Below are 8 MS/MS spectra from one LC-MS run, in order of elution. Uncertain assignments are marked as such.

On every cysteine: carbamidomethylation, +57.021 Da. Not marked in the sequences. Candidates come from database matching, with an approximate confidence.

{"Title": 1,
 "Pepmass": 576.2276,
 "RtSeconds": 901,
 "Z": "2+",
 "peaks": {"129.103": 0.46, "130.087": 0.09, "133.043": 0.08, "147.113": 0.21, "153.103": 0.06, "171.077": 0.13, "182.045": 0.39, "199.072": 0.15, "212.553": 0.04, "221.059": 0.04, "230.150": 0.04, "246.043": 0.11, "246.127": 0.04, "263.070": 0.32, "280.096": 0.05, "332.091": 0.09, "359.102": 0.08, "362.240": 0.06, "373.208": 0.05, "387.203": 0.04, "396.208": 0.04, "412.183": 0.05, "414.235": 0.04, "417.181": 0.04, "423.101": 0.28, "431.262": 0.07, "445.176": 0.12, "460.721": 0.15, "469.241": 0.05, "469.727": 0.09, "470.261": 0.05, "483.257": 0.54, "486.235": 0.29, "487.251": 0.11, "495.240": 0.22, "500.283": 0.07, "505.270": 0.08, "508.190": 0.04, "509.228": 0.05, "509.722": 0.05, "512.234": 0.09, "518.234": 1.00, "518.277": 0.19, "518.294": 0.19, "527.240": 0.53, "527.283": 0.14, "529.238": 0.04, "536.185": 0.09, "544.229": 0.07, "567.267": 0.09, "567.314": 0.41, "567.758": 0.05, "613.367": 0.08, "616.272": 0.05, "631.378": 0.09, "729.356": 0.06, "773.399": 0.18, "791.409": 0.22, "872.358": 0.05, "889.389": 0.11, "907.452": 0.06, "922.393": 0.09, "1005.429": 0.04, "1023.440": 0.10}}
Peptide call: DM[Oxidation]CLSS[Phospho]SKK (probable)
Peak labels:
129.103,y1-H2O
130.087,y1-NH3
133.043,immonium C(cam)
147.113,y1
199.072,b2-CH4SO
263.070,b2
359.102,b3-CH4SO
362.240,y3
396.208,y7-H3PO4++
423.101,b3
431.262,y4-H3PO4
469.727,y8-H3PO4++
508.190,a4
518.294,y5-H3PO4
527.240,p-H3PO4++
529.238,y4
536.185,b4
544.229,p-CH4SO++
616.272,y5
631.378,y6-H3PO4
729.356,y6
791.409,y7-H3PO4
872.358,y7-NH3
889.389,y7

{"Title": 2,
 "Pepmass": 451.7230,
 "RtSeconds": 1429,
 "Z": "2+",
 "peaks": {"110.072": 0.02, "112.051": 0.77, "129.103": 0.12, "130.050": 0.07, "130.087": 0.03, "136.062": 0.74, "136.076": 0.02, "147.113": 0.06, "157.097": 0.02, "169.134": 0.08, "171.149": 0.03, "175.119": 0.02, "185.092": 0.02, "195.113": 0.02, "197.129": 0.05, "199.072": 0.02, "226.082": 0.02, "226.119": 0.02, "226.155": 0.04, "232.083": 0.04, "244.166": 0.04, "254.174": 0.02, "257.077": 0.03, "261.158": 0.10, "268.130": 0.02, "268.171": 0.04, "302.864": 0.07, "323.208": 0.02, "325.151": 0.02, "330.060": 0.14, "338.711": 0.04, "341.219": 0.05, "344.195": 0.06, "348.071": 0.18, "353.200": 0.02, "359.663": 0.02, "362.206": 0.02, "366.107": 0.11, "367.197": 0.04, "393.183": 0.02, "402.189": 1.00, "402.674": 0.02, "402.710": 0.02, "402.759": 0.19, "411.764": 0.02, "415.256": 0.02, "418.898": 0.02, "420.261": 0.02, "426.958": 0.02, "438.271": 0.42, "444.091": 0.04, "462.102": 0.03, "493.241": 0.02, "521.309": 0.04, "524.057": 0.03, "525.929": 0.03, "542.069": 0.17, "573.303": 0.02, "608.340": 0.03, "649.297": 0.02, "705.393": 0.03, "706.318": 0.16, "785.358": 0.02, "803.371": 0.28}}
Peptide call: VPST[Phospho]PPPK (probable)
Peak labels:
129.103,y1-H2O
130.087,y1-NH3
147.113,y1
157.097,internal-PS-CO
169.134,a2
185.092,internal-PS
195.113,internal-PP
197.129,b2
226.155,y2-H2O
244.166,y2
261.158,y5-H3PO4++
323.208,y3-H2O
341.219,y3
353.200,y7-H3PO4++
366.107,internal-PST[Phospho]
367.197,b4-H3PO4
393.183,y7-H2O++
402.189,y7++
420.261,y4-H2O
438.271,y4
521.309,y5-H3PO4
608.340,y6-H3PO4
705.393,y7-H3PO4
706.318,y6
785.358,y7-H2O
803.371,y7

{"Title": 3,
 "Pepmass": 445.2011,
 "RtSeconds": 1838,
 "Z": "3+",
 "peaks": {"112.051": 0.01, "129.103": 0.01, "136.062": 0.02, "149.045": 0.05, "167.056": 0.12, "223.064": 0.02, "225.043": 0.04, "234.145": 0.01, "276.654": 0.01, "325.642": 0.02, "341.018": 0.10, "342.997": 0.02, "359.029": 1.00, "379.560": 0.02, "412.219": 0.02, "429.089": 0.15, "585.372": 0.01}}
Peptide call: SSS[Phospho]ISSIDKDSK (unlikely); SSSIS[Phospho]SIDKDSK (unlikely); S[Phospho]SSISSIDKDSK (unlikely); SS[Phospho]SISSIDKDSK (unlikely)
The site of the modification is ambiguous.
Peak labels, assuming the first:
129.103,y1-H2O
234.145,y2

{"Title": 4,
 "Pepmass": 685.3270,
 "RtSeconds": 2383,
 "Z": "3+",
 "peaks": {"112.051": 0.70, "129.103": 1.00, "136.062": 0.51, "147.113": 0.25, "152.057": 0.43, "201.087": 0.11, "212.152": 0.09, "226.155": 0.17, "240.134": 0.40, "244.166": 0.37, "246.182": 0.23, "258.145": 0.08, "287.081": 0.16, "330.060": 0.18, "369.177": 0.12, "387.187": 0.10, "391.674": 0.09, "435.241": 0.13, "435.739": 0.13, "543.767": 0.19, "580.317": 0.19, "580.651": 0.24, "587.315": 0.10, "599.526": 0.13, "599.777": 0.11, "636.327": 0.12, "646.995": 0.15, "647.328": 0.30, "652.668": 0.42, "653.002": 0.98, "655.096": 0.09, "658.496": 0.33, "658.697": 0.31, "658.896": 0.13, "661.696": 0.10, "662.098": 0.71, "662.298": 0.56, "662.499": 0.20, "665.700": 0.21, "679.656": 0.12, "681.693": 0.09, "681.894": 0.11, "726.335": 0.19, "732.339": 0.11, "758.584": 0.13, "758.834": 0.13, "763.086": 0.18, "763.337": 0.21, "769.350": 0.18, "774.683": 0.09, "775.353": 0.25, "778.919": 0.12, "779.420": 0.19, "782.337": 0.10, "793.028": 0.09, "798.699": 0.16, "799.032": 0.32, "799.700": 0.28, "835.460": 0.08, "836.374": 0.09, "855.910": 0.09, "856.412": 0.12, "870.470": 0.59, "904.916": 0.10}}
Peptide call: CGS[Phospho]LGNIHHKPGGGQVEVK (probable)
Peak labels:
129.103,y1-H2O
147.113,y1
246.182,y2
287.081,b3-H3PO4
435.739,y9++
543.767,b10-H3PO4++
652.668,p-H3PO4+++
653.002,p-H3PO4+++ isotope
679.656,p-NH3+++
778.919,y15++
779.420,y15++ isotope
782.337,b15-NH3++
835.460,y16++
855.910,b17-H3PO4++
856.412,b17-H3PO4++ isotope
870.470,y9

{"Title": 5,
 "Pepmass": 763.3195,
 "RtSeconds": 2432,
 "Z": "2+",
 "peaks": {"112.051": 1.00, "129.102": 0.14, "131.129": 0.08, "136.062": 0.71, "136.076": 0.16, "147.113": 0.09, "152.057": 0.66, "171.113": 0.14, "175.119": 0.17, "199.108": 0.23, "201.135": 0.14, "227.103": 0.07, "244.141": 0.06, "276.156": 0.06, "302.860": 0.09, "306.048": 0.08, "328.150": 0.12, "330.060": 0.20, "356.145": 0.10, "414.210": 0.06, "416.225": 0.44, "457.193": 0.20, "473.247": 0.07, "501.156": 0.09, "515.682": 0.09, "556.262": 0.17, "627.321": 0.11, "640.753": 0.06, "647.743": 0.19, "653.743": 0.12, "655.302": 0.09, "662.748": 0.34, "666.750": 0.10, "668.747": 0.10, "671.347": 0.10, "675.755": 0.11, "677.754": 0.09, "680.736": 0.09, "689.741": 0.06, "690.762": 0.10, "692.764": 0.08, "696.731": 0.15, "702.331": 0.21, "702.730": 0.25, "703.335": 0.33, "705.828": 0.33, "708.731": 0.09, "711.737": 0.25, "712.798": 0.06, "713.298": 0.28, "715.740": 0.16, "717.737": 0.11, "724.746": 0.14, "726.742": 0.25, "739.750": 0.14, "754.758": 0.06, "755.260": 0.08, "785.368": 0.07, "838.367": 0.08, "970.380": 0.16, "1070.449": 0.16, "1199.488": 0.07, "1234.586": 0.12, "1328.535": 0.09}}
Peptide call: TPEEVST[Phospho]PAEEEK (likely); TPEEVS[Phospho]TPAEEEK (unlikely)
The site of the modification is ambiguous.
Peak labels, assuming the first:
129.102,y1-H2O
147.113,y1
171.113,a2
199.108,b2
276.156,y2
328.150,b3
457.193,b4
556.262,b5
702.331,y6
712.798,y12++
785.368,y7-H3PO4
970.380,y8

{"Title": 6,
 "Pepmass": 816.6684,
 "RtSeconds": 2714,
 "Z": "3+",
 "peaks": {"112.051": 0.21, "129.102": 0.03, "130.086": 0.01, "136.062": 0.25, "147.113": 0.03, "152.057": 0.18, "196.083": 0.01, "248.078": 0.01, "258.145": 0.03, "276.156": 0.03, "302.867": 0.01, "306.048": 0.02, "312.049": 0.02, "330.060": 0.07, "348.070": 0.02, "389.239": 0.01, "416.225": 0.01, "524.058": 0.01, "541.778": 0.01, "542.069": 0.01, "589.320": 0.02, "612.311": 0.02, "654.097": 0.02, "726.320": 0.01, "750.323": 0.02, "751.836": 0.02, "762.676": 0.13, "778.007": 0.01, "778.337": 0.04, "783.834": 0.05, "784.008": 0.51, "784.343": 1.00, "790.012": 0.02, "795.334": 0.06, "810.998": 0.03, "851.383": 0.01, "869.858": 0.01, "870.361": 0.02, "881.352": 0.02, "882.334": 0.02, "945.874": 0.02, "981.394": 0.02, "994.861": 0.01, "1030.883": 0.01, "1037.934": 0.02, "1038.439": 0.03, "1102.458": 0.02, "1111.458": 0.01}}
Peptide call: RESVAS[Phospho]GDDRAEEDM[Oxidation]DEAIEK (possible); RES[Phospho]VASGDDRAEEDM[Oxidation]DEAIEK (possible)
The site of the modification is ambiguous.
Peak labels, assuming the first:
129.102,y1-H2O
130.086,y1-NH3
147.113,y1
258.145,y2-H2O
276.156,y2
389.239,y3
589.320,y5
612.311,b6-H3PO4
726.320,y12++
750.323,b14-H3PO4++
751.836,y13-CH4SO++
783.834,y13++
784.008,p-H3PO4+++
784.343,p-H3PO4+++ isotope
795.334,p-CH4SO+++
810.998,p-NH3+++
851.383,y7
869.858,y15++
870.361,y15++ isotope
881.352,b16-H3PO4++
882.334,b8
945.874,b17-H3PO4++
981.394,b18-H3PO4++
994.861,b17++
1037.934,b19-H3PO4++
1038.439,b19-H3PO4++ isotope
1102.458,b20-H3PO4++

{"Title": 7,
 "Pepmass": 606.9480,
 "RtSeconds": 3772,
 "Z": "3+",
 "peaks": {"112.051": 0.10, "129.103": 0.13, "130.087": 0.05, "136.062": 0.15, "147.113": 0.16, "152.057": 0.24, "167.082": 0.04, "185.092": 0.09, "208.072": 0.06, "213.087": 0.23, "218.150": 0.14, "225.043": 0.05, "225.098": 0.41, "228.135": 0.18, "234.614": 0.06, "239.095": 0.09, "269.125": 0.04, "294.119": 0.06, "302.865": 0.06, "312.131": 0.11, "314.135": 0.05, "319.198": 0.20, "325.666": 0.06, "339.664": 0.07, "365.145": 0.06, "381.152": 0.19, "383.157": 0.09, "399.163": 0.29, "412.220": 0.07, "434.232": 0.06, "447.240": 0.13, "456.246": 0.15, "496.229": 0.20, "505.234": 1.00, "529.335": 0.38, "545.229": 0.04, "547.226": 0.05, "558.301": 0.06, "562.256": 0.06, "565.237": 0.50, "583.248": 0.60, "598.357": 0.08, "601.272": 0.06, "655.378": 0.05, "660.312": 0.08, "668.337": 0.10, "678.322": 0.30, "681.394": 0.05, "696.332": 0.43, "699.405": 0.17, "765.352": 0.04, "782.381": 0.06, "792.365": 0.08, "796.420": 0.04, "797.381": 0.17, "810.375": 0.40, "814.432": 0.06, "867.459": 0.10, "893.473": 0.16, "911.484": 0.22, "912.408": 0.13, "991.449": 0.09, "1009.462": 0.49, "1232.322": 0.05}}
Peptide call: SHSSPSLNPDT[Phospho]SPITAK (probable); SHSSPSLNPDTS[Phospho]PITAK (unlikely)
The site of the modification is ambiguous.
Peak labels, assuming the first:
129.103,y1-H2O
130.087,y1-NH3
147.113,y1
167.082,internal-SP-H2O
185.092,internal-SP
213.087,internal-PD
218.150,y2
225.098,b2
228.135,internal-LN
294.119,b3-H2O
312.131,b3
319.198,y3
339.664,b7-H2O++
381.152,b4-H2O
399.163,b4
412.220,internal-PSLN
456.246,y9-H3PO4++
496.229,y9-H2O++
505.234,y9++
529.335,y5
562.256,y10++
565.237,b6-H2O
583.248,b6
598.357,y6-H2O
601.272,p-NH3+++
668.337,a7
678.322,b7-H2O
696.332,b7
699.405,y7-H3PO4
782.381,a8
792.365,b8-H2O
797.381,y7
810.375,b8
814.432,y8-H3PO4
911.484,y9-H3PO4
912.408,y8
991.449,y9-H2O
1009.462,y9

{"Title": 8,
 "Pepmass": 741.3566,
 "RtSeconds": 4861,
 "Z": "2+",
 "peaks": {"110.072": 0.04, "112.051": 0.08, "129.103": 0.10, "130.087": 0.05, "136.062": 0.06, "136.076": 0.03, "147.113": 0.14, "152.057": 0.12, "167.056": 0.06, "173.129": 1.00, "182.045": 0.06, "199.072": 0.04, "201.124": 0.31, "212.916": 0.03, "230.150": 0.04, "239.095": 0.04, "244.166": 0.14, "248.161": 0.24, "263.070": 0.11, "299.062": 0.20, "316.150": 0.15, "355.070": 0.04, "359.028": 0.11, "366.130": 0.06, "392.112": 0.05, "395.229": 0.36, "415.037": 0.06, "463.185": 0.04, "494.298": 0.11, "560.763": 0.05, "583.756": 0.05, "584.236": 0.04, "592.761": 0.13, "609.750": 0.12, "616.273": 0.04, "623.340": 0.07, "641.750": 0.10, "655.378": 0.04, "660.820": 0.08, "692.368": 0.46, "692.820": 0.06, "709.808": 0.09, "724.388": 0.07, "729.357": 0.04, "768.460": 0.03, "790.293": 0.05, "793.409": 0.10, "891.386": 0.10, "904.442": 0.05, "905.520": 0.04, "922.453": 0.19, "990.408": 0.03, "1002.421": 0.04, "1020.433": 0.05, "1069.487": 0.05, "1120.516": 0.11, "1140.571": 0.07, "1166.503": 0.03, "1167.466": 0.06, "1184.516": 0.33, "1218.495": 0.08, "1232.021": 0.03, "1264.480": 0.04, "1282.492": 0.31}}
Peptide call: YSDLHIS[Phospho]QTLPK (likely); YSDLHISQT[Phospho]LPK (unlikely)
The site of the modification is ambiguous.
Peak labels, assuming the first:
110.072,immonium H
129.103,y1-H2O
130.087,y1-NH3
136.076,immonium Y
147.113,y1
244.166,y2
366.130,b3
616.273,b5
655.378,y6-H3PO4
692.368,p-H3PO4++
729.357,b6
768.460,y7-H3PO4
905.520,y8-H3PO4
1140.571,b10-H3PO4

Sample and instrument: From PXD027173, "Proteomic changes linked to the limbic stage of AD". The sample was taken from Homo sapiens. Experimental condition: material: brain tissue, entorhinal cortex; clinical group: Alzheimer's disease (Braak stage III-IV); extract: Fe(III)-IMAC phosphopeptide enrichment. Protease used: trypsin. Instrument: Q Exactive HF; fragmentation: HCD.